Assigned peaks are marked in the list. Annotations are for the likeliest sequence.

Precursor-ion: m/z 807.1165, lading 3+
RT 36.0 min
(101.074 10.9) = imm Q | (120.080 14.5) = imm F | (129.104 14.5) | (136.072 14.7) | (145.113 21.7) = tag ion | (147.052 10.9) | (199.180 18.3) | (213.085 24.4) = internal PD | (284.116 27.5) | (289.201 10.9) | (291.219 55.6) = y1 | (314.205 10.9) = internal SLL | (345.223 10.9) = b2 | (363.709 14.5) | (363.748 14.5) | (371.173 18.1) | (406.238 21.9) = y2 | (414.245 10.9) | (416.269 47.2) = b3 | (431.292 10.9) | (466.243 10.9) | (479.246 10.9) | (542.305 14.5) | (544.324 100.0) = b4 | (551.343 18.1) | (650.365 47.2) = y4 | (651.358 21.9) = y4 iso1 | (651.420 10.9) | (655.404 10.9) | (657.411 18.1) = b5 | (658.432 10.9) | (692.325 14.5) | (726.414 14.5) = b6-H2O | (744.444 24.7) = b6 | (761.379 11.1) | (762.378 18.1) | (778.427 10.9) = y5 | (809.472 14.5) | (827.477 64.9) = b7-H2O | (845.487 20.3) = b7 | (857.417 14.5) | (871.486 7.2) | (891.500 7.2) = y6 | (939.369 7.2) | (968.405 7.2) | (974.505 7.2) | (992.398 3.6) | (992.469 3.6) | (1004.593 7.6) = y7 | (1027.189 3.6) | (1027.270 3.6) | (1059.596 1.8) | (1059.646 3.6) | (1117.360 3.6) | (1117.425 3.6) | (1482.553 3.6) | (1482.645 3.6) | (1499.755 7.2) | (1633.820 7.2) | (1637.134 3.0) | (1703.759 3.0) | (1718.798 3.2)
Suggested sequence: [iTRAQ4plex]-SIAQISTPDASSLLIQPFDK[iTRAQ4plex]
Probability: 0.99
Chemical formula: C103[13C]6H179N25[15N]2O34; Calculated monoisotopic mass: 2418.3250 Da; Precursor mass error: +1.1 ppm; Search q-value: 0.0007; Order taken from the database: S1-I2, P8-L13, P17-F18

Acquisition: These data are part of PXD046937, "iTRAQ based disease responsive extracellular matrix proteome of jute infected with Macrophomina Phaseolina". The sample is from Corchorus olitorius. The study asks how the extracellular matrix (cell wall) proteome of jute seedlings changes over time after infection with the stem rot fungus Macrophomina phaseolina. An uninfected control and samples taken at 24, 48 and 96 hours post infection were labelled with iTRAQ 4-plex, pooled, split by SCX into eight fractions and analysed by LC-MS/MS, with four biological replicates described. Recorded for this sample: run type: fraction series; material: seedling extracellular matrix; extract: CaCl2-extracted cell wall proteins; itraq mix: uninfected control (114), Macrophomina phaseolina infected 24 h (115), 48 h (116), 96 h (117); fraction: SCX fraction 6. The protein sample was treated with trypsin for digestion. Instrument used: TripleTOF 6600.